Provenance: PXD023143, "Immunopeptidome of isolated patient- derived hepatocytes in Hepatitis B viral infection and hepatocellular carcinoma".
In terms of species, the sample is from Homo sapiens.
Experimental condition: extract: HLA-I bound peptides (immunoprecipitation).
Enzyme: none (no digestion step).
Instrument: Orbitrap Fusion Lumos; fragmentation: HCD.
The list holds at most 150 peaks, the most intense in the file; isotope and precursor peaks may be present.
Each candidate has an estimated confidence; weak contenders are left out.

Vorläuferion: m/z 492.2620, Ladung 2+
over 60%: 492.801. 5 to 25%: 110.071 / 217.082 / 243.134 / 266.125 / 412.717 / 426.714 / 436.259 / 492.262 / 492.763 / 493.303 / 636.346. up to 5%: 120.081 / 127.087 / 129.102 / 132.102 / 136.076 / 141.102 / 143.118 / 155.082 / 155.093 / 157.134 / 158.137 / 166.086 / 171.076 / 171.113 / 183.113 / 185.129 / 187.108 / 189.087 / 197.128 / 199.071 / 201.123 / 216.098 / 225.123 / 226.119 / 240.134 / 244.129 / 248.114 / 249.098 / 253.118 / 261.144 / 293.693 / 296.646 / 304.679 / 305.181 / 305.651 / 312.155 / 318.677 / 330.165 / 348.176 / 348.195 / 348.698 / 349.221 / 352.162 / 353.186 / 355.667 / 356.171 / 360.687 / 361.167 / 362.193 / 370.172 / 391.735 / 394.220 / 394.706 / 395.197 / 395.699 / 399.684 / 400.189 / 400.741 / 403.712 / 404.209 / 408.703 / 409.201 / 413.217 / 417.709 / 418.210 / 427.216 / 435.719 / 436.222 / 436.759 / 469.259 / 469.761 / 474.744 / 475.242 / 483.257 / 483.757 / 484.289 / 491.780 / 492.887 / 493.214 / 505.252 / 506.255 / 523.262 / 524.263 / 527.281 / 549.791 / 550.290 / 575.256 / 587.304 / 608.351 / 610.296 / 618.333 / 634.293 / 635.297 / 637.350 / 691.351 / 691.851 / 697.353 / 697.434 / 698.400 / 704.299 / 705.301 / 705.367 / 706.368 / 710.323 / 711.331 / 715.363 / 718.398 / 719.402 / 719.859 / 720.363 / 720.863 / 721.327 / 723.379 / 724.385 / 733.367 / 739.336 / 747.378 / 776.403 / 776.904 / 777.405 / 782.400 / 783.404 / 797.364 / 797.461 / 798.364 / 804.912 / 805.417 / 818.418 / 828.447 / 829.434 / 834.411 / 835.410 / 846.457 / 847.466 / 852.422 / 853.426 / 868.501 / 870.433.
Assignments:
- 110.071: immonium H
- 132.102: y1
- 243.134: y2-H2O
- 248.114: b2-H2O
- 249.098: b2-NH3
- 261.144: y2
- 266.125: b2
- 318.677: b5++
- 330.165: y3-H2O
- 348.176: y3
- 353.186: b6-H2O++
- 362.193: b6++
- 394.220: b3
- 417.709: b7-H2O++
- 418.210: b7-H2O++ isotope
- 426.714: b7++
- 427.216: b7++ isotope
- 483.257: prec-H2O++
- 483.757: prec-H2O++ isotope
- 492.262: prec++
- 492.763: prec++ isotope
- 505.252: b4-H2O
- 506.255: b4-H2O isotope
- 523.262: b4
- 524.263: b4 isotope
- 608.351: a5
- 618.333: b5-H2O
- 636.346: b5
- 637.350: b5 isotope
- 705.367: b6-H2O
- 706.368: b6-H2O isotope
- 718.398: y6
- 719.402: y6 isotope
- 723.379: b6
- 724.385: b6 isotope
- 828.447: y7-H2O
- 829.434: y7-NH3
- 834.411: b7-H2O
- 835.410: b7-H2O isotope
- 846.457: y7
- 847.466: y7 isotope
- 852.422: b7
- 853.426: b7 isotope
Sequence: HQKEISEL - confident, 99%
Molecular formula: C42H70N12O15 | Calculated monoisotopic mass: 982.5084 Da | Mass error: +1.1 ppm | Bonds covered: 7 of 7 | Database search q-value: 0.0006 | From protein: GRIP and coiled-coil domain-containing protein 2 (GCC2, Q8IWJ2) | Protein positions: 433-440 | Observed mass: 982.509 Da